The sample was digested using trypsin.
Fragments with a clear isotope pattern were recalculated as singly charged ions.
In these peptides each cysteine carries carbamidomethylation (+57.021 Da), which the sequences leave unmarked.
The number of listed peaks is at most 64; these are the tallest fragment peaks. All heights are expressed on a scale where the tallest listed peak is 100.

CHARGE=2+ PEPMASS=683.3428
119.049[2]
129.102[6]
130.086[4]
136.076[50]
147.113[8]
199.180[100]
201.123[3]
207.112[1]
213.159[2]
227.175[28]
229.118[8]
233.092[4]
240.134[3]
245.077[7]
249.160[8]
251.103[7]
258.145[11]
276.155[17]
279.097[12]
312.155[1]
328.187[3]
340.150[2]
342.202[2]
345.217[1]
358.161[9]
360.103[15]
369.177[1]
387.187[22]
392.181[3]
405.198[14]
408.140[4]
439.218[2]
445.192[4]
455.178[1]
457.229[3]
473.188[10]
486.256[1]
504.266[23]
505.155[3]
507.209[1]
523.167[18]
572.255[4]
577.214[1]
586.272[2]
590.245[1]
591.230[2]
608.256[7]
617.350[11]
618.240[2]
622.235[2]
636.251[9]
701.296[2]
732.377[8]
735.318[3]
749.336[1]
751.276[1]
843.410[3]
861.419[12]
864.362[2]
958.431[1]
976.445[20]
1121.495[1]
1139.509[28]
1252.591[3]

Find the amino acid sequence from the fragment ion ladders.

In neutral form, the 2+ precursor at m/z 683.3428 has a mass of 1364.671 Da.

The y series goes from the C-terminus, and its starting value is water plus a proton (19.018):
y1 147.113: +128.095 = K
y2 276.155: +129.042 = E
y3 405.198: +129.043 = E
y4 504.266: +99.068 = V
y5 617.350: +113.084 = L/I
y6 732.377: +115.027 = D
y7 861.419: +129.042 = E
y8 976.445: +115.026 = D
y9 1139.509: +163.064 = Y
y10 1252.591: +113.082 = L/I
Mass difference, last y ion to MH+: 113.09 = L/I

The b-ion series, read from the N-terminus, with a start of 1.007 (one proton):
b2 227.175: +226.168 = tentatively L/I + L/I
b ion 749.336: +522.161 = a gap (residues unknown)

Matched peptide: LLYDEDIVEEK. Calculated mass: 1364.671 Da. The steps do not tell L from I, so the letters chosen there are not shown by the ladders.

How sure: 99%
Fragment assignments: 147.11 [y(1)], 276.16 [y(2)], 405.20 [y(3)], 504.27 [y(4)], 617.35 [y(5)], 732.38 [y(6)], 861.42 [y(7)], 976.45 [y(8)], 1139.51 [y(9)], 1252.59 [y(10)], 227.18 [b(2)], 749.34 [b(6)], 129.10 [y(1)-H2O], 130.09 [y(1)-NH3], 258.15 [y(2)-H2O], 387.19 [y(3)-H2O], 486.26 [y(4)-H2O], 843.41 [y(7)-H2O], 958.43 [y(8)-H2O], 1121.50 [y(9)-H2O], 199.18 [a(2)], 201.12 [DI-CO internal], 213.16 [IV internal], 229.12 [DI internal], 245.08 [DE internal], 251.10 [YD-CO internal], 279.10 [YD internal], 328.19 [DIV internal], 340.15 [EDI-H2O internal], 342.20 [IVE internal], 358.16 [EDI internal], 360.10 [DED internal], 392.18 [LYD internal], 408.14 [YDE internal], 457.23 [EDIV internal], 473.19 [DEDI internal], 523.17 [YDED internal], 136.08 [Imm-Y]